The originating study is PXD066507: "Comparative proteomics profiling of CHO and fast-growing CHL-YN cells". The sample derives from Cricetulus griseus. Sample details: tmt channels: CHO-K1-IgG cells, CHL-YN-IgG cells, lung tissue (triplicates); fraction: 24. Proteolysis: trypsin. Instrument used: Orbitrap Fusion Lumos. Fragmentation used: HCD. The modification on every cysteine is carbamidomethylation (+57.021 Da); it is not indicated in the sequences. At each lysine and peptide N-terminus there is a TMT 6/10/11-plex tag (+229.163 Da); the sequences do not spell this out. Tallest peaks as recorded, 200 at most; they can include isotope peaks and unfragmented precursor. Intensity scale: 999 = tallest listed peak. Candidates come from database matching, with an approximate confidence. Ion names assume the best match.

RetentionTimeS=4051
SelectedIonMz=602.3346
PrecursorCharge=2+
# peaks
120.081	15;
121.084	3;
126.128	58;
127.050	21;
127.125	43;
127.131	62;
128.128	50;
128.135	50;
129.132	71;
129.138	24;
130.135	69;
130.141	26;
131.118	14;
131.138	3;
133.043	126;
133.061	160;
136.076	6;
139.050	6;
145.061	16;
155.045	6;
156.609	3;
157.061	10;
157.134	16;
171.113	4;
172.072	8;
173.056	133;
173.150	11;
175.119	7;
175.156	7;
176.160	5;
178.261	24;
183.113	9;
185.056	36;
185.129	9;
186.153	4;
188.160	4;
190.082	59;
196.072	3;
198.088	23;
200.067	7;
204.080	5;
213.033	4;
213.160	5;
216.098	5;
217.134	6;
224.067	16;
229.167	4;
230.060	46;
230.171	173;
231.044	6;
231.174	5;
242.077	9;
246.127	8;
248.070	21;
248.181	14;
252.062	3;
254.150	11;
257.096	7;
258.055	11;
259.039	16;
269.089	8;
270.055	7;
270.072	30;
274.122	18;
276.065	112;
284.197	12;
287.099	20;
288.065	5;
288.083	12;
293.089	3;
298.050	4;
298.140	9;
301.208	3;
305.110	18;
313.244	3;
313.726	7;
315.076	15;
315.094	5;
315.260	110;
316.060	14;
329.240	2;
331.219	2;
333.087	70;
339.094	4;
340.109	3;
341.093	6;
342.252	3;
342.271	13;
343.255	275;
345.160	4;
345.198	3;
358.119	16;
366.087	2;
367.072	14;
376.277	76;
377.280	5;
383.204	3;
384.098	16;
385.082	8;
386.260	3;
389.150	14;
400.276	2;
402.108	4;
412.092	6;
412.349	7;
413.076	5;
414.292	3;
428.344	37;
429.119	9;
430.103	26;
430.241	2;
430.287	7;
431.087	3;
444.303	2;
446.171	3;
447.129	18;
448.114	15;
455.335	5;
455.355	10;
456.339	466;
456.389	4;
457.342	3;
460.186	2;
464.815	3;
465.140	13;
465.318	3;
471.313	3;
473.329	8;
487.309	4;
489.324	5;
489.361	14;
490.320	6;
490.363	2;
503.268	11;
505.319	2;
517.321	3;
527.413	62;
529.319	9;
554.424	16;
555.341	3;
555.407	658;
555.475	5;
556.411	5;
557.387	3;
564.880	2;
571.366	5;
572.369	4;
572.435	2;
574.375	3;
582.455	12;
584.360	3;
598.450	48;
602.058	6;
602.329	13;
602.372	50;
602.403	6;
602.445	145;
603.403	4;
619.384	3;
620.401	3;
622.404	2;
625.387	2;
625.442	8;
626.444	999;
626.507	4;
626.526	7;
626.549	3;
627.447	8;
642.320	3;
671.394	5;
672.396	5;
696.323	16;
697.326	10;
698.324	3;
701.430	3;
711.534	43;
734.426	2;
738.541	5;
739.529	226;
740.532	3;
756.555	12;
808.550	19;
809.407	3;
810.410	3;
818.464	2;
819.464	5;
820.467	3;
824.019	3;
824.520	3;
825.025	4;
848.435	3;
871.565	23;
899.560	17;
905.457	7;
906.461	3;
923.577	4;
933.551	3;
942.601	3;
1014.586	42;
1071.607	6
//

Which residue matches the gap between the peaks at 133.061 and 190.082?
The gap is 57.021, which matches glycine (G), residue mass 57.021.

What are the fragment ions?
626.444  b4
555.407  b3
456.339  b2
343.255  b1
739.529  b5
230.171  whole tag
133.061  y1
173.056  y2-NH3
133.043  imm(C(cam))
276.065  int CD
315.260  a1
129.132  tag reporter
333.087  int CDG
130.135  tag reporter
127.131  tag reporter
527.413  a3
190.082  y2
126.128  tag reporter
128.135  tag reporter
128.128  tag reporter
598.450  a4
711.534  a5
127.125  tag reporter
1014.586  b7
428.344  a2
130.141  tag reporter
129.138  tag reporter
871.565  a6
248.070  int CD-CO
287.099  y3-H2O
447.129  y4-H2O
305.110  y3
274.122  int LC
899.560  b6
157.134  int AL-CO
448.114  y4-NH3
389.150  int LCD
465.140  y4
284.197  int LVA
288.083  y3-NH3
185.129  int AL
246.127  int LC-CO
172.072  y2-H2O
1071.607  b8
231.174  whole tag 13C
556.411  b3 13C
213.160  int LV
345.160  int ALC
171.113  int VA
446.171  int LCDG
740.532  b5 13C
457.342  b2 13C
131.138  tag reporter
460.186  int ALCD

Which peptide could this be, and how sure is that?
ILVALCDGN (99%)

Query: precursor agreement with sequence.
Calculation gives m/z 602.3339, hence an error of +1.2 ppm.

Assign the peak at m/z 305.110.
m/z 305.110 represents y3, namely the last 3 residues (DGN), charge 1+.

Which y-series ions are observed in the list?
y1, y2, y3 and y4.

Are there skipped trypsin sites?
No.